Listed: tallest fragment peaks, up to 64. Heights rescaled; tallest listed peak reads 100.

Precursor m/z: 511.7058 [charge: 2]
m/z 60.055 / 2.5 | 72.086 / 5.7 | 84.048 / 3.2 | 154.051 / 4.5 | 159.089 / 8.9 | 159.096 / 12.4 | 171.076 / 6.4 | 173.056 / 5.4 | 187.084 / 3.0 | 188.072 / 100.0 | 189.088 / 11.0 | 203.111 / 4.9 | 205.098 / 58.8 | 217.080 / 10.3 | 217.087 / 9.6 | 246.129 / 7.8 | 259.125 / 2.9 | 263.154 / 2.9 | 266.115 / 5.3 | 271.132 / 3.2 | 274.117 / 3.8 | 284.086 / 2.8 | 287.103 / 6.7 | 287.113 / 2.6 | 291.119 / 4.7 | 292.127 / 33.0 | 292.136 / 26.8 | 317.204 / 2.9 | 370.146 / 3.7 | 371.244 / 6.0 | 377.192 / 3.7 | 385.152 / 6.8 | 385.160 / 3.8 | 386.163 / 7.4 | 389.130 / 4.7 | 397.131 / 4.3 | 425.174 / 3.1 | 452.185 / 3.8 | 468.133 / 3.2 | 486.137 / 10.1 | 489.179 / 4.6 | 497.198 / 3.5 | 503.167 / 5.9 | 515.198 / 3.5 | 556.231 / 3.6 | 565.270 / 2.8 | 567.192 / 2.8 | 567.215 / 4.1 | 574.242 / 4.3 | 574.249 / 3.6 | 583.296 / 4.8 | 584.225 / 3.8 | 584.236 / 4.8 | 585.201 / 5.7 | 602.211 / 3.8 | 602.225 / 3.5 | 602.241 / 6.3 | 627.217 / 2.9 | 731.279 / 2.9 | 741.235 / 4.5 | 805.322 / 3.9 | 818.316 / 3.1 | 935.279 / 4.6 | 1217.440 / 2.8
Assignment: SEGDNVESW (prob. 99%)
Mods: none
Share of listed intensity explained: 35%
Bond coverage: 6 of 8
From protein: Zinc finger CCHC domain-containing protein 7 (ZCCHC7, Q8N3Z6)
Protein positions: 168-176
Precursor neutral mass: 1021.397 Da
Marked peaks: 205.098: y1, 292.127: y2, 217.080: b2, 389.130: b4, 503.167: b5, 602.241: b6, 731.279: b7, 818.316: b8, 187.084: y1-H2O, 274.117: y2-H2O, 486.137: b5-NH3, 584.236: b6-H2O, 189.088: a2, 574.242: a6, 386.163: internal-GDNV, 159.089: imm(W)

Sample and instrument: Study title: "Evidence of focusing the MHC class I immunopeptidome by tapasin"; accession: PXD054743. Taxon: Homo sapiens. The study asks whether the peptide-editing chaperone tapasin focuses the MHC class I peptide repertoire toward high-affinity ligands. MHC class I peptides were eluted from 721.220 cells engineered to express tapasin and one of three closely related allomorphs: HLA-B*44:02 (tapasin dependent), HLA-B*44:05 (tapasin independent) or HLA-B*44:05 W147A (tapasin dependent). The peptides of each line were fractionated into pools and analysed by mass spectrometry. Conditions of this sample: strain: LCL 721.220; material: B-lymphoblast cell line; genotype: HLA-B*44:02 with tapasin; extract: MHC class I immunoaffinity purified peptides, acid eluted; fraction: 2. A protease was not used on the sample before the peptides were measured. What were the spectra measured on? TripleTOF 5600.